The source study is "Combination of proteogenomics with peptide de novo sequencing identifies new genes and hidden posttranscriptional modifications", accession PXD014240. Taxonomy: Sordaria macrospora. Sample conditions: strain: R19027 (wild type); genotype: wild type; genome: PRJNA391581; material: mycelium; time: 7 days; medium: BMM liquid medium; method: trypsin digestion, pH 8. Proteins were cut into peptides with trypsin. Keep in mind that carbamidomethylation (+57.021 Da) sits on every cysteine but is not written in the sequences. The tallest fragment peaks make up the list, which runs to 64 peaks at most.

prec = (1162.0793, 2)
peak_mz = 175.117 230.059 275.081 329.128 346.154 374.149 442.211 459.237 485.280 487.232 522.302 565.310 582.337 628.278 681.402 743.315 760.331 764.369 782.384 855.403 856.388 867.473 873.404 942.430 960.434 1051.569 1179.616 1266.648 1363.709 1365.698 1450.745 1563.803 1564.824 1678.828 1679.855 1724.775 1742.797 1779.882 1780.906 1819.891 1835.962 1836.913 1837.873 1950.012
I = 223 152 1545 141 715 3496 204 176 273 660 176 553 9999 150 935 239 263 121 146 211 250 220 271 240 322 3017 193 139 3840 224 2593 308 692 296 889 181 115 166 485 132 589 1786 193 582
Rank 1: CNVIGTDISPSQPSWVPPNVR (firm)
Elemental formula: C101H159N29O32S
Calculated monoisotopic mass: 2322.1427 Da
Cleavages seen: 16 of 20
From protein: Methyltransferase (SMACR_09545, A0A8S8ZWZ3)
Residues: 175-195
Species: Sordaria macrospora
Measured neutral mass: 2322.144 Da
Order taken from the database: C1-N2, P13-S14, P18-V20
Fragment matches: 175.117 -> y1, 485.280 -> y4, 582.337 -> y5, 681.402 -> y6, 867.473 -> y7, 1051.569 -> y9, 1179.616 -> y10, 1266.648 -> y11, 1363.709 -> y12, 1450.745 -> y13, 1563.803 -> y14, 1678.828 -> y15, 1779.882 -> y16, 1836.913 -> y17, 1950.012 -> y18, 275.081 -> b2, 374.149 -> b3, 487.232 -> b4, 760.331 -> b7, 873.404 -> b8, 960.434 -> b9, 565.310 -> y5-17, 1819.891 -> y17-17, 628.278 -> b6-17, 743.315 -> b7-17, 855.403 -> b8-18, 856.388 -> b8-17, 942.430 -> b9-18, 1724.775 -> b16-17, 346.154 -> a3, 459.237 -> a4